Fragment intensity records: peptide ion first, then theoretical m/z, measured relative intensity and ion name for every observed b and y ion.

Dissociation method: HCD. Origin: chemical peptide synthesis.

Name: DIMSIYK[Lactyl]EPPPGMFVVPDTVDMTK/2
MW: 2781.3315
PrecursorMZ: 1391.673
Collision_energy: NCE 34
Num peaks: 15
147.1128 11 y1
229.1183 34 b2
248.1605 9 y2
360.1588 25 b3
379.2010 12 y3
447.1908 28 b4
494.2279 23 y4
560.2748 9 b5
694.3440 16 y6
817.4019 28 y15^2
906.4237 100 y8
1005.4921 37 y9
1536.7437 22 y14
1633.7964 20 y15
1730.8492 46 y16

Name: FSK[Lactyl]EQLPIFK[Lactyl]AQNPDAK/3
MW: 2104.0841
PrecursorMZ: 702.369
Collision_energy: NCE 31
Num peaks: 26
147.1128 54 y1
218.1499 46 y2
235.1077 8 b2
333.1768 12 y3
346.6661 8 b5^2
372.1878 22 y7^2
430.2296 100 y4
451.7345 2 b7^2
508.2766 5 b8^2
544.2725 46 y5
564.2664 16 b4
581.8108 7 b9^2
650.8484 3 y11^2
672.3311 46 y6
681.8688 15 b10^2
692.3250 34 b5
707.3904 6 y12^2
743.3682 65 y7
805.4091 37 b6
943.4843 33 y8
944.4780 50 b15^2
1015.5459 6 b8
1090.5527 34 y9
1162.6143 6 b9
1203.6368 1 y10
1300.6896 3 y11

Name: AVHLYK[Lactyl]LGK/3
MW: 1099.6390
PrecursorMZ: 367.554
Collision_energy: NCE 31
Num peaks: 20
147.1128 49 y1
154.5895 1 b3^2
159.1128 13 y3^2
171.1128 6 b2
204.1343 100 y2
259.1708 2 y4^2
308.1717 54 b3
317.2183 81 y3
340.7025 1 y5^2
392.7213 7 b6^2
397.2445 1 y6^2
421.2558 51 b4
465.7740 51 y7^2
515.3082 18 y8^2
517.3344 26 y4
584.3191 30 b5
680.3978 14 y5
784.4352 13 b6
793.4818 22 y6
930.5407 1 y7

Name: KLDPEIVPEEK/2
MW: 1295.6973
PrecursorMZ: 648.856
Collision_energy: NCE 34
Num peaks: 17
147.1128 29 y1
242.1863 9 b2
276.1554 21 y2
357.2133 40 b3
405.1980 3 y3
470.7529 2 y8^2
502.2508 100 y4
583.3086 7 b5
601.3192 19 y5
714.4033 6 y6
795.4611 19 b7
843.4458 3 y7
940.4986 51 y8
1021.5565 8 b9
1055.5255 16 y9
1150.5990 3 b10
1168.6096 8 y10

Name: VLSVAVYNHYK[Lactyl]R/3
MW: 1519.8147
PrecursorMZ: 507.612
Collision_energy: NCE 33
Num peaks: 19
175.1190 25 y1
213.1598 33 b2
300.1918 7 b3
338.1823 10 y4^2
375.2350 12 y2
395.2037 9 y5^2
476.7354 31 y6^2
526.2696 23 y7^2
538.2984 26 y3
561.7881 46 y8^2
611.3224 9 y9^2
654.8384 30 y10^2
675.3573 28 y4
711.3804 5 y11^2
789.4002 50 y5
952.4636 100 y6
1051.5320 35 y7
1122.5691 46 y8
1221.6375 3 y9

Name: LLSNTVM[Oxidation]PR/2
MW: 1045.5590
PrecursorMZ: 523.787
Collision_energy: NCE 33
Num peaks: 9
175.1190 33 y1
227.1754 40 b2
272.1717 11 y2
419.2071 10 y3
518.2755 14 y4
619.3232 17 y5
733.3661 20 y6
820.3982 100 y7
933.4822 11 y8

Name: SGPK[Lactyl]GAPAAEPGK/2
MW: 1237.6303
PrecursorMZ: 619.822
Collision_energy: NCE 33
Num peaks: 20
145.0608 2 b2
147.1128 14 y1
204.1343 10 y2
242.1135 5 b3
301.1870 100 y3
430.2296 7 y4
442.2296 8 b4
499.2511 3 b5
501.2667 3 y5
547.7957 81 y11^2
570.2882 7 b6
572.3038 2 y6
576.3064 4 y12^2
669.3566 44 y7
740.3937 9 y8
797.4152 51 y9
809.4152 2 b9
938.4578 4 b10
997.5313 10 y10
1094.5841 3 y11

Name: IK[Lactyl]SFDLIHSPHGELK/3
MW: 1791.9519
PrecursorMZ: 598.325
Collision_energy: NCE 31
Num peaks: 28
147.1128 97 y1
201.1234 43 b3^2
260.1969 63 y2
314.2074 100 b2
389.2395 20 y3
401.2395 26 b3
446.2609 34 y4
452.7354 39 y8^2
513.7845 14 b8^2
548.3079 7 b4
565.8195 7 y10^2
583.3198 25 y5
623.3329 14 y11^2
663.3348 21 b5
680.3726 53 y6
696.8671 23 y12^2
740.3832 69 y13^2
767.4046 64 y7
776.4189 14 b6
840.4412 56 y14^2
889.5029 4 b7
904.4636 65 y8
1017.5476 11 y9
1026.5619 2 b8
1130.6317 9 y10
1245.6586 8 y11
1392.7271 2 y12
1479.7590 3 y13

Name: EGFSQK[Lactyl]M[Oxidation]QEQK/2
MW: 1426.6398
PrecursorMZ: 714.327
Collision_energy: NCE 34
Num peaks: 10
147.1128 67 y1
187.0713 47 b2
275.1714 43 y2
404.2140 24 y3
512.7239 8 b8^2
532.2725 44 y4
679.3079 100 y5
879.4241 97 y6
1007.4826 36 y7
1094.5146 70 y8